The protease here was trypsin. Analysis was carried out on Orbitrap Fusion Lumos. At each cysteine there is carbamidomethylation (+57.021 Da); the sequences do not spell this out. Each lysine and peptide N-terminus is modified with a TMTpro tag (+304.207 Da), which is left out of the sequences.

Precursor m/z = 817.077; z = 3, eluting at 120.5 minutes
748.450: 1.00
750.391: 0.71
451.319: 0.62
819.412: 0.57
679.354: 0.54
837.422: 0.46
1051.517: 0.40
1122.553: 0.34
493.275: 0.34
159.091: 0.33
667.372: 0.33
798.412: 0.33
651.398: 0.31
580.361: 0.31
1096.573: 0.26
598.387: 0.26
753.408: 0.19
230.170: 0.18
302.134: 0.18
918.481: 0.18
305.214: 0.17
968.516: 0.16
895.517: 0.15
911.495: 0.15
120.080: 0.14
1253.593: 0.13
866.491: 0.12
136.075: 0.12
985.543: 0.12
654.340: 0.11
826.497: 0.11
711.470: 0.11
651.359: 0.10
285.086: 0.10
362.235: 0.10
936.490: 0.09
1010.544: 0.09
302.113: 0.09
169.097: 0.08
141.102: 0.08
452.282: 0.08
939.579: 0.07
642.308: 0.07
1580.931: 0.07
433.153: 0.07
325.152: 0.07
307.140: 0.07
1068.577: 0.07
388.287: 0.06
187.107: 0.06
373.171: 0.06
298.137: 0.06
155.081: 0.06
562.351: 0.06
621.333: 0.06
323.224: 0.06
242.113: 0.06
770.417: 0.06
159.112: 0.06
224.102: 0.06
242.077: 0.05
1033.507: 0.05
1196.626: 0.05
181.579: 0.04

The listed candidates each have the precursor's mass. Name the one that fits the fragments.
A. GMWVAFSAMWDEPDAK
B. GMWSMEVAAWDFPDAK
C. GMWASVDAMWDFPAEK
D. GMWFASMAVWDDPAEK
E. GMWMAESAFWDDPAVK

The answer is C. b and y ions matched: 4 for A, 4 for B, 16 for C, 7 for D and 4 for E.

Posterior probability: 0.99
What each peak is: 451.319: y1 +K; 580.361: y2 +E; 651.398: y3 +A; 748.450: y4 +P; 895.517: y5 +F; 1010.544: y6 +D; 1196.626: y7 +W; 362.235: b1 +G; 493.275: b2 +M; 679.354: b3 +W; 750.391: b4 +A; 837.422: b5 +S; 936.490: b6 +V; 1051.517: b7 +D; 1122.553: b8 +A; 1253.593: b9 +M; 562.351: y2-H2O; 819.412: b5-H2O; 918.481: b6-H2O; 1033.507: b7-H2O; 651.359: a3; 141.102: PA-CO internal; 159.112: SV-CO internal; 169.097: PA internal; 187.107: SV internal; 298.137: PAE internal; 302.113: WD internal; 302.134: SVD internal; 373.171: ASVD internal; 433.153: MWD internal; 120.080: F immonium; 159.091: W immonium; 305.214: cleaved tag
Probable second peptide in the scan: FTNMLGQPGSTALDLFK [z=3] - 598.387: y2; 667.372: b3; 711.470: y3; 798.412: b4; 826.497: y4; 911.495: b5; 939.579: y5; 968.516: b6; 1096.573: b7